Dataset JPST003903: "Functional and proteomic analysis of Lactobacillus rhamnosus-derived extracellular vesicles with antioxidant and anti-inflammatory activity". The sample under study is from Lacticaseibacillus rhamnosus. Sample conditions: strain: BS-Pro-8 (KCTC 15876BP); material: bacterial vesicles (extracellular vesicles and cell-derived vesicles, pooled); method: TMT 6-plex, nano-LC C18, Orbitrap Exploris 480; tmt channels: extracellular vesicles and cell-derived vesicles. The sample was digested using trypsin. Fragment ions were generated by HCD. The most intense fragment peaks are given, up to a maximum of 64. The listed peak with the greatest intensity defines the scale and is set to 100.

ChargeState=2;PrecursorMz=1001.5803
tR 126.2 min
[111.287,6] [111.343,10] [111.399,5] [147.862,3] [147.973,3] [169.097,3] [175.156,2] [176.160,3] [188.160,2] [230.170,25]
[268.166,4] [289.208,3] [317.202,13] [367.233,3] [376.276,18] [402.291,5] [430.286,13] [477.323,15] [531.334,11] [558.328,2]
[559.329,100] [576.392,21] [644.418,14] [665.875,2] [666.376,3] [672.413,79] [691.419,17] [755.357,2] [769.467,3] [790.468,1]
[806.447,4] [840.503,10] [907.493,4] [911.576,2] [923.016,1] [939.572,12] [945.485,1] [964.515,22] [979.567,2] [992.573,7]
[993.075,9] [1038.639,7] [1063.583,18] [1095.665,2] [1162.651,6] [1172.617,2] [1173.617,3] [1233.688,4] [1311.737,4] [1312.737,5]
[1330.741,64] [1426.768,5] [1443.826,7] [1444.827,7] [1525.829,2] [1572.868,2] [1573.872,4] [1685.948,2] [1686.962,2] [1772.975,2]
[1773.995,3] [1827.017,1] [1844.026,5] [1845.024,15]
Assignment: (+229.16)-SLEIPAVVGTDDVTK(+229.16) (almost certain)
Modified residues: a TMT 6/10/11-plex tag on the N-terminus and a TMT 6/10/11-plex tag on K15; Elemental formula: C83[13C]8H154N18[15N]2O29; Monoisotopic mass: 2001.1400 Da; Precursor mass error: +3.0 ppm; Intensity explained: 88%; Cleavages seen: 14 of 14; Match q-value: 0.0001; Source protein: Phosphoenolpyruvate-protein phosphotransferase (ptsP, A0AAP8LWJ1); Location: 198-212; Species: Lacticaseibacillus rhamnosus; Observed mass: 2001.146 Da; Stretches of unproven order: none
Labelled peaks: 559.329 [b3], 672.413 [b4], 1330.741 [y11], 230.170 [whole tag], 964.515 [y7], 576.392 [y3], 1063.583 [y8], 376.276 [y1], 691.419 [y4], 477.323 [y2], 644.418 [a4], 317.202 [b1], 430.286 [b2], 939.572 [b7], 531.334 [a3], 840.503 [b6], 993.075 [precursor-18^2 M+1], 1038.639 [b8], 1444.827 [y12 M+1], 1443.826 [y12], 992.573 [precursor-18^2], 1162.651 [y9], 1426.768 [b12], 1312.737 [y11-18], 402.291 [a2], 806.447 [y5], 1233.688 [y10], 907.493 [y6], 1573.872 [y13 M+1], 268.166 [internal PAV], 1311.737 [b11], 289.208 [a1], 169.097 [internal PA], 769.467 [b5], 666.376 [y11^2 M+1], 367.233 [internal PAVV], 1572.868 [y13], 1686.962 [y14 M+1], 911.576 [a7], 665.875 [y11^2], 1525.829 [b13], 1685.948 [y14], 1095.665 [b9]